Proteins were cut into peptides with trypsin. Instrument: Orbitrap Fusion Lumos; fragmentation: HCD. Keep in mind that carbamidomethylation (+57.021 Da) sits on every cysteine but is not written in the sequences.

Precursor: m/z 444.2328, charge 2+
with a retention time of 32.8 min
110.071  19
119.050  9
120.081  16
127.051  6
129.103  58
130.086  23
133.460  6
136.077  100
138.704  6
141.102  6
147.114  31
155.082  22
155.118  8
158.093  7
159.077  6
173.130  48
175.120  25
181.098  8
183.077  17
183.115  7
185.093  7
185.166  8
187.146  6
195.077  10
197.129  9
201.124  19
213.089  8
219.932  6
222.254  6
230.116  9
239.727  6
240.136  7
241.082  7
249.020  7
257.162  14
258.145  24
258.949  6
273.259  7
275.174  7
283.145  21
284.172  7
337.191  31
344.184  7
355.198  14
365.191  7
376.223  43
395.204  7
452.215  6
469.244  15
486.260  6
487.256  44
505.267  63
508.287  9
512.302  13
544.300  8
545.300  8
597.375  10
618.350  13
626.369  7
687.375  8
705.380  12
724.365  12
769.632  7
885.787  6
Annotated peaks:
y1: 147.11
y2: 275.17
y3: 376.22
y4: 505.27
y5: 618.35
y6: 705.38
b2: 183.08
y1-H2O: 129.10
y1-NH3: 130.09
y2-H2O: 257.16
y2-NH3: 258.15
y4-H2O: 487.26
y6-H2O: 687.38
y6-H2O²⁺: 344.18
b4-H2O: 365.19
a2: 155.08
Matches:
* [Gln->pyro-Glu]-QASLETQK (confidence 0.99)
Calculated mass: 886.4396 Da
Precursor mass error: +12.9 ppm
Observed mass: 886.451 Da